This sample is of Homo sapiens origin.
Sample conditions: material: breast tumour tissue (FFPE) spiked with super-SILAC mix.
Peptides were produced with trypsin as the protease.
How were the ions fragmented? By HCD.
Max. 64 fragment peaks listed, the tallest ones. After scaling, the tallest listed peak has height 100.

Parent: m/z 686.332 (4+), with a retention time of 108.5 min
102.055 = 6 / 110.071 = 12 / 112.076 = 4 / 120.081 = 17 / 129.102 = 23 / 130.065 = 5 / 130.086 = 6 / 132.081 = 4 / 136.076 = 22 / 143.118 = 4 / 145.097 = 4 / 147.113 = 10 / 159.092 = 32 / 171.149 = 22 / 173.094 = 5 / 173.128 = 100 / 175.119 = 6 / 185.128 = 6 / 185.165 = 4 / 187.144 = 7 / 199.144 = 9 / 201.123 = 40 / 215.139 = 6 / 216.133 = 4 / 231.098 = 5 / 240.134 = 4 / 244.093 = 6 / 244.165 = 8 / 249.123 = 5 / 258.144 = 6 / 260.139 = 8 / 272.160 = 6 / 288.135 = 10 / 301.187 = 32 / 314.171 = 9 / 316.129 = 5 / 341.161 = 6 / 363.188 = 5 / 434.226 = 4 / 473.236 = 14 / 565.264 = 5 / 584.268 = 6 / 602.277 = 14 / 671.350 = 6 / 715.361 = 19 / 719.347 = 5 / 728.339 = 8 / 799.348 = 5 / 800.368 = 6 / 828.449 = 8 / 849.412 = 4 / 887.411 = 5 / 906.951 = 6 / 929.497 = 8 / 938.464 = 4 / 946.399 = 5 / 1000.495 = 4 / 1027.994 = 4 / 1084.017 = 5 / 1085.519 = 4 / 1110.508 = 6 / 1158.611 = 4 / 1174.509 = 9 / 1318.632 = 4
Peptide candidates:
- SLATWEN[Deamidated]ENKIHC[Carbamidomethyl]TQTLLEGDGPK (50%)
- SLATWENEN[Deamidated]KIHC[Carbamidomethyl]TQTLLEGDGPK (45%)
Source protein: Cellular retinoic acid-binding protein 1 (CRABP1, P29762)
Protein positions: 84-107
Species: Homo sapiens
Observed mass: 2741.299 Da
Fragment assignments (first sequence): {"102.06": "imm E", "110.07": "imm H", "129.10": "y1-H2O", "130.09": "y1-NH3", "147.11": "y1", "159.09": "imm W", "173.13": "a2", "185.13": "int. LA", "187.14": "int. TL-CO", "201.12": "b2", "215.14": "int. TL", "244.09": "int. EN", "244.17": "y2", "260.14": "int. TW-CO", "272.16": "b3", "288.14": "int. TW", "301.19": "y3", "316.13": "int. WE", "473.24": "y5", "584.27": "y6-H2O", "602.28": "y6", "715.36": "y7", "719.35": "y13-H2O++", "828.45": "y8", "929.50": "y9", "1027.99": "y18++", "1318.63": "y12"}